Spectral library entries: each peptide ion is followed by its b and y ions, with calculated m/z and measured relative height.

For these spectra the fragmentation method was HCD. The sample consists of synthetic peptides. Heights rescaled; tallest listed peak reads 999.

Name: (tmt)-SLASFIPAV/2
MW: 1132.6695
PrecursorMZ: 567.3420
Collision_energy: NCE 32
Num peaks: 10
189.12 70 y2
286.18 999 y3
317.20 20 b1
399.26 10 y4
430.29 40 b2
501.32 70 b3
588.36 240 b4
735.42 929 b5
848.51 709 b6
1016.60 20 b8

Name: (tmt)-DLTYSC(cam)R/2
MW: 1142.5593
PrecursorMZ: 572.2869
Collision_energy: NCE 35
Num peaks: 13
175.12 969 y1
293.13 30 y4²⁺
335.15 130 y2
345.20 949 b1
422.18 120 y3
458.28 430 b2
559.33 999 b3
585.24 200 y4
686.29 290 y5
722.39 599 b4
799.38 979 y6
809.42 490 b5
969.45 160 b6

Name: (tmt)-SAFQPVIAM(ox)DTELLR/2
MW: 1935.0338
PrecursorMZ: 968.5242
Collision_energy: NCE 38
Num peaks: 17
175.12 380 y1
288.20 60 y2
317.20 390 b1
388.24 599 b2
401.29 190 y3
530.33 120 y4
535.31 689 b3
631.38 689 y5
663.37 999 b4
746.40 80 y6
760.42 60 b5
859.49 240 b6
964.48 20 y8
972.57 160 b7
1043.61 70 b8
1077.56 10 y9
1273.68 40 y11

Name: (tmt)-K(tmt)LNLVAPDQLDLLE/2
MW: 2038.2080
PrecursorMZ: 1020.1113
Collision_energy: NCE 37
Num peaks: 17
148.06 48 y1
261.14 113 y2
587.43 258 b1
597.90 32 b7²⁺
655.42 821 b8²⁺
700.51 129 b2
719.45 419 b9²⁺
775.99 113 b10²⁺
814.56 338 b3
833.50 999 b11²⁺
890.04 48 b12²⁺
927.64 516 b4
1026.71 757 b5
1097.74 789 b6
1309.82 81 b8
1437.88 32 b9
1665.99 16 b11

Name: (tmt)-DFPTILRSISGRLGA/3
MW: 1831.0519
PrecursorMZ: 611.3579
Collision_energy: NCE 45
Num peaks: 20
147.08 200 y2
260.16 80 y3
345.20 989 b1
458.77 40 y9²⁺
473.28 150 y5
492.27 999 b2
515.31 70 y10²⁺
536.82 100 b7²⁺
560.32 270 y6
580.34 60 b8²⁺
589.32 150 b3
670.90 130 y13²⁺
673.40 220 y7
680.40 50 b10²⁺
690.37 859 b4
708.91 470 b11²⁺
744.44 619 y14²⁺
760.43 569 y8
803.45 350 b5
916.53 100 y9

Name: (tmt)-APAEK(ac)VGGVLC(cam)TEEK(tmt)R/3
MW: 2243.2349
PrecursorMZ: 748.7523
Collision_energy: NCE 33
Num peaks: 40
175.12 170 y1
266.69 390 y2²⁺
301.21 999 b1
331.21 120 y3²⁺
384.73 180 b5²⁺
395.73 20 y4²⁺
398.26 10 b2
434.26 90 b6²⁺
446.26 50 y5²⁺
462.77 80 b7²⁺
469.30 50 b3
491.28 70 b8²⁺
526.27 50 y6²⁺
532.38 50 y2
540.82 40 b9²⁺
582.82 80 y7²⁺
597.36 30 b10²⁺
598.34 110 b4
632.35 20 y8²⁺
660.86 60 y9²⁺
689.37 230 y10²⁺
738.91 150 y11²⁺
768.45 180 b5
790.46 30 y4
823.96 150 y12²⁺
867.51 80 b6
888.48 80 y13²⁺
891.51 40 y5
924.00 30 y14²⁺
972.52 769 y15²⁺
981.56 70 b8
1035.57 80 b15²⁺
1051.54 70 y6
1080.63 60 b9
1164.62 60 y7
1193.71 10 b10
1320.71 20 y9
1377.74 70 y10
1476.80 10 y11
1712.87 10 b14

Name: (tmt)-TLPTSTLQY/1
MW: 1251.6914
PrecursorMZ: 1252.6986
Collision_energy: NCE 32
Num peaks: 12
310.14 50 y2
331.22 539 b1
444.30 999 b2
541.35 40 b3
611.30 10 y5
642.40 250 b4
729.43 320 b5
809.40 200 y7
830.48 549 b6
922.49 70 y8
943.57 430 b7
1071.62 410 b8